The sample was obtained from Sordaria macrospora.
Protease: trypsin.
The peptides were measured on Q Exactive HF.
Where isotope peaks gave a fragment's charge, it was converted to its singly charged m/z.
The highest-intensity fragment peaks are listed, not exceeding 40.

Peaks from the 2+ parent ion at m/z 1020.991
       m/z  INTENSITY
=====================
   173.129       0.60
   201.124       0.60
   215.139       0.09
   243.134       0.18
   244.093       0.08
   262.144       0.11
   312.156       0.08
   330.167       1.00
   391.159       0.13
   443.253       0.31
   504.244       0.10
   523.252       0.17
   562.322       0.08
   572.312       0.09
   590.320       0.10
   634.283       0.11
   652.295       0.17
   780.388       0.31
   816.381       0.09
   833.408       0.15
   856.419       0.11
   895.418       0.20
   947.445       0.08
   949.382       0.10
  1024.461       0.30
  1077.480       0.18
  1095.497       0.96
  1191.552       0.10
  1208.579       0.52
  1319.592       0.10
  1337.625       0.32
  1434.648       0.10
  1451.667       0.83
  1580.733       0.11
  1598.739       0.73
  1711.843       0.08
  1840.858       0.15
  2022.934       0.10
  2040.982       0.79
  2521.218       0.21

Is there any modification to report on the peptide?
No, none to report.

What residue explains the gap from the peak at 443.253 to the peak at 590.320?
The step is 147.067; phenylalanine (F) has residue mass 147.068 and matches it.

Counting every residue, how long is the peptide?
It has 17 residues.

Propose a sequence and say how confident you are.
- SLELFNEIAEDKENFDK [99%]

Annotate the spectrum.
y4 at 523.252 | y5 +E at 652.295 | y6 +K at 780.388 | y7 +D at 895.418 | y8 +E at 1024.461 | y9 +A at 1095.497 | y10 +I at 1208.579 | y11 +E at 1337.625 | y12 +N at 1451.667 | y13 +F at 1598.739 | y14^2 +L at 856.419 | y15 +E at 1840.858 | b2 +SL at 201.124 | b3 +E at 330.167 | b4 +L at 443.253 | b5 +F at 590.320 | b7 +NE at 833.408 | y5-H2O at 634.283 | y9-H2O at 1077.480 | y10-NH3 at 1191.552 | y12-NH3 at 1434.648 | y13-H2O at 1580.733 | b3-H2O at 312.156 | b5-H2O at 572.312 | b7-NH3 at 816.381 | a2 at 173.129 | a5 at 562.322 | precursor at 2040.982 | LE-CO internal at 215.139 | LE internal at 243.134 | NE internal at 244.093 | FNE internal at 391.159 | ELFN internal at 504.244